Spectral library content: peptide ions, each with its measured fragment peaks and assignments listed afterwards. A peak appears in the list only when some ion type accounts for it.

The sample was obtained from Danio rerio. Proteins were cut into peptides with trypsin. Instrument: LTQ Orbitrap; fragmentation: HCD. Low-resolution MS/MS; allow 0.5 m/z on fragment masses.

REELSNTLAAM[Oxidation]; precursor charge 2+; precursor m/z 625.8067
166.04 / 100.0 [y1]
237.17 / 53.3 [y2]
308.20 / 27.6 [y3]
421.11 / 18.5 [y4]
543.50 / 17.4 [b10^2]
636.39 / 19.3 [y6]
830.29 / 19.1 [b7]
943.46 / 42.3 [b8]
1014.45 / 39.2 [b9]
1085.59 / 24.6 [b10]
Reliability: 0.99

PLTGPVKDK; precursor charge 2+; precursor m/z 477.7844
129.03 / 18.2 [y1-18]
147.15 / 11.2 [y1]
183.17 / 72.6 [a2]
211.13 / 38.7 [b2]
244.19 / 12.0 [y2-18]
262.12 / 7.0 [y2]
312.23 / 11.7 [b3]
390.14 / 16.7 [y3]
468.58 / 25.1 [precursor-18^2]
586.35 / 12.6 [y5]
587.34 / 5.9 [y5 iso1]
643.37 / 26.9 [y6]
644.40 / 4.3 [y6 iso1]
726.36 / 4.7 [y7-18]
744.41 / 100.0 [y7]
745.41 / 30.3 [y7 iso1]
808.50 / 4.9 [b8]
840.56 / 5.9 [y8-17]
857.45 / 28.4 [y8]
858.38 / 16.9 [y8 iso1]
Reliability: 0.99